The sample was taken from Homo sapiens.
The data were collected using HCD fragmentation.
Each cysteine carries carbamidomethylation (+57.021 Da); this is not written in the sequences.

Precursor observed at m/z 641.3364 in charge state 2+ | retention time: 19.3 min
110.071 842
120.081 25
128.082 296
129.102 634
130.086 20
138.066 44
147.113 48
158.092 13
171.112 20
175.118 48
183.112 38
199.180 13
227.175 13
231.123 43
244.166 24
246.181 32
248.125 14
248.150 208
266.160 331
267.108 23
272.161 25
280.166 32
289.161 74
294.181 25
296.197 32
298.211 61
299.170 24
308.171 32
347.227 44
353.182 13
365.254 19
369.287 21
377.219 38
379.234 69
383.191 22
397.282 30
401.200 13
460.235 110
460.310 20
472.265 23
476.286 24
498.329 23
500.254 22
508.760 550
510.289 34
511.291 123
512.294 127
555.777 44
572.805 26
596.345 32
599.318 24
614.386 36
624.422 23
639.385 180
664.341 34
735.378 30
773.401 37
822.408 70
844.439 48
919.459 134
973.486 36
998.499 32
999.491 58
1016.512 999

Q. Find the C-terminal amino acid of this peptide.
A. Arginine, i.e. R.

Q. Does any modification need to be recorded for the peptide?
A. No.

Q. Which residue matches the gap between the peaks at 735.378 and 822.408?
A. gap=87.030; residue=serine (S); residue mass=87.032

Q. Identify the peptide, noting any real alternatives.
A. HKPPSAFVEGGR
Conf.: confident

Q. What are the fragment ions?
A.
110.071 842 imm. H
120.081 25 imm. F
128.082 296 ?
129.102 634 ?
130.086 20 ?
138.066 44 ?
147.113 48 ?
158.092 13 y1-NH3
171.112 20 ?
175.118 48 y1
183.112 38 ?
199.180 13 ?
227.175 13 ?
231.123 43 ?
244.166 24 ?
246.181 32 ?
248.125 14 ?
248.150 208 b2-H2O
266.160 331 b2
267.108 23 ?
272.161 25 ?
280.166 32 ?
289.161 74 y3
294.181 25 ?
296.197 32 ?
298.211 61 ?
299.170 24 ?
308.171 32 ?
347.227 44 ?
353.182 13 internal PPSA
365.254 19 ?
369.287 21 ?
377.219 38 ?
379.234 69 ?
383.191 22 ?
397.282 30 ?
401.200 13 ?
460.235 110 y9²⁺
460.310 20 ?
472.265 23 ?
476.286 24 ?
498.329 23 ?
500.254 22 ?
508.760 550 y10²⁺
510.289 34 ?
511.291 123 ?
512.294 127 ?
555.777 44 ?
572.805 26 y11²⁺
596.345 32 ?
599.318 24 internal PPSAFV
614.386 36 ?
624.422 23 ?
639.385 180 ?
664.341 34 y6
735.378 30 y7
773.401 37 ?
822.408 70 y8
844.439 48 ?
919.459 134 y9
973.486 36 ?
998.499 32 y10-H2O
999.491 58 y10-NH3
1016.512 999 y10